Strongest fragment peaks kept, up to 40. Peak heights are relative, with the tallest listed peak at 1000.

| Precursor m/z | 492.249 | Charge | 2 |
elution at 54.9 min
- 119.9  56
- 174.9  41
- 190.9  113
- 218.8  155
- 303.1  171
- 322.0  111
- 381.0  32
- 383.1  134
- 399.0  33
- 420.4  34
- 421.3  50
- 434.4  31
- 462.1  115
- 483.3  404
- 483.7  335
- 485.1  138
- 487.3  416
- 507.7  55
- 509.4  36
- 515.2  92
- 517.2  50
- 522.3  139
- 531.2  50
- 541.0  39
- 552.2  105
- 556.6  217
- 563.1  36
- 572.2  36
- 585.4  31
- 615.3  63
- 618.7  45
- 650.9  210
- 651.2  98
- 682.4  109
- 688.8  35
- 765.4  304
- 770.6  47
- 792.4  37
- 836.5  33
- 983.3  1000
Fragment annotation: y1 174.9, a2 190.9, b2 218.8, y2 322.0, y6++ 383.1, y3 421.3, b4 462.1, parent-H2O++ 483.3, y4 522.3, b5 563.1, y5 651.2, y6 765.4, b7-NH3 792.4, y7 836.5
First choice: FANETVFR [very high, 99%]
Mods: none
Formula: C45H66N12O13
Share of listed intensity explained: 34%
Bonds covered: 7 of 7
Protein match: Protein GrpE (grpE, K0N335)
Organism: Desulfobacula toluolica
Measured neutral mass: 982.483 Da
Order not shown by the fragments: none

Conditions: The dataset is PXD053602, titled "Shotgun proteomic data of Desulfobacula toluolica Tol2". The analysed material came from Desulfobacula toluolica Tol2. The study compares proteomes of the sulfate-reducing bacterium Desulfobacula toluolica Tol2 grown on different organic substrates, as part of a comparative proteogenomic analysis of six Desulfobacteraceae members. Soluble proteins were analysed by gel-free shotgun proteomics for each substrate condition. Conditions of this sample: strain: Tol2; material: cells. Proteins were proteolysed with trypsin. The spectra were recorded on Bruker Daltonics amaZon series. The fragment scans are low resolution (about ±0.5 m/z).